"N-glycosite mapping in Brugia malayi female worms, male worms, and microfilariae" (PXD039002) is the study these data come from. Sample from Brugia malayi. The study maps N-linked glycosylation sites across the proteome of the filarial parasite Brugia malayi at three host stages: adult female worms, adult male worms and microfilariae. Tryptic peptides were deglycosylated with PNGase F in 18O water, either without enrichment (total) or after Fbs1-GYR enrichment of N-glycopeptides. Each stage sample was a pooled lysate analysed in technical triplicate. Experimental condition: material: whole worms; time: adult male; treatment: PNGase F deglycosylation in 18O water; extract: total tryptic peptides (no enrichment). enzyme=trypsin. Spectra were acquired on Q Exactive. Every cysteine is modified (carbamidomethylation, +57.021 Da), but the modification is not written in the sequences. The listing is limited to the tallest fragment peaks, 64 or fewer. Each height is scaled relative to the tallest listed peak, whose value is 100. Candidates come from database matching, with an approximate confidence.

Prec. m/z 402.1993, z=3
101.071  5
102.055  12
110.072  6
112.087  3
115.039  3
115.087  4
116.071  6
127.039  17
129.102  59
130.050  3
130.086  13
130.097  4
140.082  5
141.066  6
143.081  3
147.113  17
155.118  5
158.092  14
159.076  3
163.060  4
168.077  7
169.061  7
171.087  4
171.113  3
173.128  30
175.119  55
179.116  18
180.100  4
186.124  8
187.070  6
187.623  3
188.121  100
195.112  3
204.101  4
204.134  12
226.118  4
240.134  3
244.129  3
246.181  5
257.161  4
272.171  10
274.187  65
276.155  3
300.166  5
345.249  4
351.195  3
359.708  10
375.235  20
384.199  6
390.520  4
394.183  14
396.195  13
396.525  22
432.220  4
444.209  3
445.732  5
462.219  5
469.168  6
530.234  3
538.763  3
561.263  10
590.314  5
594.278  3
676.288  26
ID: QGEGDKKEEGK (near certain, 99%)
Theoretical neutral mass: 1203.5731 Da
Mass error: +2.4 ppm
Matched intensity: 31%
Cleavages seen: 7 of 10
Peak labels:
  129.102 y(1)-18
  396.525 parent-17(3+)
  147.113 y(1)
  158.092 a(2)
  130.086 y(1)-17
  396.195 parent-18(3+)
  102.055 immonium E
  204.134 y(2)
  359.708 y(6)(2+)
  186.124 y(2)-18
  169.061 b(2)-17
  168.077 b(2)-18
  469.168 b(5)-18
  462.219 y(4)
  101.071 a(1)
  445.732 y(8)(2+)
  590.314 y(5)
  351.195 y(6)-17(2+)
  444.209 y(4)-18
  538.763 y(10)(2+)